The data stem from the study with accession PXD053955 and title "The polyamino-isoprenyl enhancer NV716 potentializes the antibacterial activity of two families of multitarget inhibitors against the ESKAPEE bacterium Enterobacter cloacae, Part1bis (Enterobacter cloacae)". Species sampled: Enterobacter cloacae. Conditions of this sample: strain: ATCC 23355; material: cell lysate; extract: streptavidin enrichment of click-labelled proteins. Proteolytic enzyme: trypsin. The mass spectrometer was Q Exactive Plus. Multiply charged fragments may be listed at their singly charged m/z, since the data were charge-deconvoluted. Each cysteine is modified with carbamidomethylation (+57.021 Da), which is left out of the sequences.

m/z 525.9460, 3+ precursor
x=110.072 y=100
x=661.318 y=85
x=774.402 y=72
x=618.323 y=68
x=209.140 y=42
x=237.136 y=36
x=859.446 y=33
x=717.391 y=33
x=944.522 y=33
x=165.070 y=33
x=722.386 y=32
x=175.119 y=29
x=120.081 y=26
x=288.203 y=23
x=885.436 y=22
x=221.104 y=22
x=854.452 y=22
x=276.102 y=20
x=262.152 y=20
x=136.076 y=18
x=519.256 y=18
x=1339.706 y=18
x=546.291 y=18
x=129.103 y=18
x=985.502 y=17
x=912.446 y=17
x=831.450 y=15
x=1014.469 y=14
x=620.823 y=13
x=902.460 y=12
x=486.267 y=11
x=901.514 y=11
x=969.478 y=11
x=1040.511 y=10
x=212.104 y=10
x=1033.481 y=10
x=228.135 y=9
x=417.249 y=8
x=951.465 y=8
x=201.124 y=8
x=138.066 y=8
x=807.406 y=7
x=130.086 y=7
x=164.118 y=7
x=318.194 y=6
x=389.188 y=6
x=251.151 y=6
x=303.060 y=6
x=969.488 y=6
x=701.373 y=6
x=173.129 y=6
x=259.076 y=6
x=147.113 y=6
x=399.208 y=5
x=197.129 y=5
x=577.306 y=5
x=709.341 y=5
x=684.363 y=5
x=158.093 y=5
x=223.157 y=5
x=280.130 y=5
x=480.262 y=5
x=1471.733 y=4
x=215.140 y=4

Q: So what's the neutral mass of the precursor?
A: 1574.816 Da, calculated as (m/z − 1.00728) × 3.

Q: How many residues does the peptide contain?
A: A total of 14 residues.

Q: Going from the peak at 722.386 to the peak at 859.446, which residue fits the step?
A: Gap 137.060: histidine (H), residue mass 137.059.

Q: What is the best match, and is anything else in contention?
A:
- HVVSIADHVVQESR - high, 99%

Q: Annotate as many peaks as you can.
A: y1 = 175.119 | y2 = 262.152 | y4 = 519.256 | y5 = 618.323 | y6 = 717.391 | y7 = 854.452 | y8 = 969.478 | y9 = 1040.511 | y10++ = 577.306 | y11++ = 620.823 | y12 = 1339.706 | y13+++ = 480.262 | b2 = 237.136 | b7 = 722.386 | b8 = 859.446 | y1-NH3 = 158.093 | y8-H2O = 951.465 | b3-H2O = 318.194 | a2 = 209.140 | a8 = 831.450 | internal-SI-CO = 173.129 | internal-SI = 201.124 | internal-VQ = 228.135 | H immonium = 110.072